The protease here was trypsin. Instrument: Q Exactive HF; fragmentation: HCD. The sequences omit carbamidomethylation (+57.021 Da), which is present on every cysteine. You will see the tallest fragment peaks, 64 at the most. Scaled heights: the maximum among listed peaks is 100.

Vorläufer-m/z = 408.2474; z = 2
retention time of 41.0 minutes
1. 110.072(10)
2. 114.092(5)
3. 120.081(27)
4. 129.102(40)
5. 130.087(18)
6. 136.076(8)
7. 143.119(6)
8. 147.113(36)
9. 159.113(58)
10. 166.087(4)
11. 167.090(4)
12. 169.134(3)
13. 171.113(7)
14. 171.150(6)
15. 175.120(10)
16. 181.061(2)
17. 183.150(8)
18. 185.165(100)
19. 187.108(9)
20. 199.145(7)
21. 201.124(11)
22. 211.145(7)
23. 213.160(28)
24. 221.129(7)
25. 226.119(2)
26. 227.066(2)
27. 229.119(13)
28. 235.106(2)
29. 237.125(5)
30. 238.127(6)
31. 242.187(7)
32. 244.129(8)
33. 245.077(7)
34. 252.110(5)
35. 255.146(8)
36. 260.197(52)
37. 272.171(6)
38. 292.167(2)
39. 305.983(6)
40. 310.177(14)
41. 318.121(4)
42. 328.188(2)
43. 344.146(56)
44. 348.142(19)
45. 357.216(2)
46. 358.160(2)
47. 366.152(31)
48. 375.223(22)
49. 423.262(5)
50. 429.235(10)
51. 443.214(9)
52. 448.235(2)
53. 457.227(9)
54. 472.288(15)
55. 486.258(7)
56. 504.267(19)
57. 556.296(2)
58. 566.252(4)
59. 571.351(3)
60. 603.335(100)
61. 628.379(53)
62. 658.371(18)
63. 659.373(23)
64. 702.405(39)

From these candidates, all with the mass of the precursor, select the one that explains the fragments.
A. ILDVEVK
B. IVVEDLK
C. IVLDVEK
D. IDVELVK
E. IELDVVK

(B)
Counting the matched b and y ions gives 3 for A, 8 for B, 5 for C, 5 for D and 2 for E.

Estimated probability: 99%
Fragment matches: {"129.102": "y1-H2O+", "130.087": "y1-NH3+", "147.113": "y1+", "171.150": "VV-CO internal", "185.165": "a2+", "199.145": "VV internal", "201.124": "VE-CO internal", "213.160": "b2+", "227.066": "ED-H2O internal", "229.119": "VE internal", "242.187": "y2-H2O+", "245.077": "ED internal", "260.197": "y2+", "310.177": "VVE-H2O internal", "328.188": "VVE internal", "344.146": "VED internal", "357.216": "y3-H2O+", "358.160": "EDL internal", "375.223": "y3+", "423.262": "b4-H2O+", "443.214": "VVED internal", "457.227": "VEDL internal", "486.258": "y4-H2O+", "504.267": "y4+", "556.296": "b5+", "603.335": "y5+", "702.405": "y6+"}